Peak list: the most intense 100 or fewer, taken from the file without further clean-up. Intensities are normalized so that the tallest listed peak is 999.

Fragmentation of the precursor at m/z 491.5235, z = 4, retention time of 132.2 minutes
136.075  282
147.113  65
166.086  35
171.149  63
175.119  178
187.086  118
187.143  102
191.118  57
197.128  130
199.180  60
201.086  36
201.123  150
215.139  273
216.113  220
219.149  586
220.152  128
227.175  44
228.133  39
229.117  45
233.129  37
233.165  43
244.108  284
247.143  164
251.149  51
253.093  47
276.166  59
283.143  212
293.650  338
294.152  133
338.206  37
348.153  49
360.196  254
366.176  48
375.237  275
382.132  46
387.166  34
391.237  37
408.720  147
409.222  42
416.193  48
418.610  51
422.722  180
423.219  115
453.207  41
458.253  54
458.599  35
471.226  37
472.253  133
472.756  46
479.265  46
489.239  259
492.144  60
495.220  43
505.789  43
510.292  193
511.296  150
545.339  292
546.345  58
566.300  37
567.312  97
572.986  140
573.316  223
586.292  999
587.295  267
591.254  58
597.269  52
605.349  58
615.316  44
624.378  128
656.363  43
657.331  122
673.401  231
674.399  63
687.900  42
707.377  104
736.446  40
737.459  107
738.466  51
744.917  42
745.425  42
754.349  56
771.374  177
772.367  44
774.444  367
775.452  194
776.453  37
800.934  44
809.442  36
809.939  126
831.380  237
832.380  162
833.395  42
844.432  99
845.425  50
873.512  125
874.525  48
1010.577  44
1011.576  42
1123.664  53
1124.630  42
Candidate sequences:
- FVVEDHILHVTQGLVTR (99%)
Modified residues: none; Error: -1.9 ppm; Share of listed intensity explained: 31%; Protein: Exocyst complex component 6 (EXOC6, Q8TAG9); Position in protein: 342-358; Protein's organism: Homo sapiens; Order taken from the database: F1-V2, H6-I7, G13-L14
What each peak is:
| m/z | ion |
|---|---|
| 175.119 | y1 |
| 219.149 | a2 |
| 220.152 | a2 M+1 |
| 247.143 | b2 |
| 276.166 | y2 |
| 366.176 | internal-DHI |
| 375.237 | y3 |
| 458.599 | y12+++ |
| 495.220 | internal-EDHI |
| 505.789 | y9++ |
| 545.339 | y5 |
| 546.345 | y5 M+1 |
| 572.986 | y15+++ |
| 573.316 | y15+++ M+1 |
| 656.363 | y6-NH3 |
| 673.401 | y6 |
| 674.399 | y6 M+1 |
| 744.917 | y13++ |
| 745.425 | y13++ M+1 |
| 774.444 | y7 |
| 775.452 | y7 M+1 |
| 776.453 | y7 M+2 |
| 800.934 | y14-NH3++ |
| 809.442 | y14++ |
| 873.512 | y8 |
| 1010.577 | y9 |
| 1011.576 | y9 M+1 |
| 1123.664 | y10 |

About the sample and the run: Organism: Homo sapiens. Experimental condition: strain: K562; treatment: none (nuclear proteome); extract: nuclear extract, FASP digest; method: label-free, SAX fractionation; fraction: SAX pH 5. Precursors were fragmented using HCD.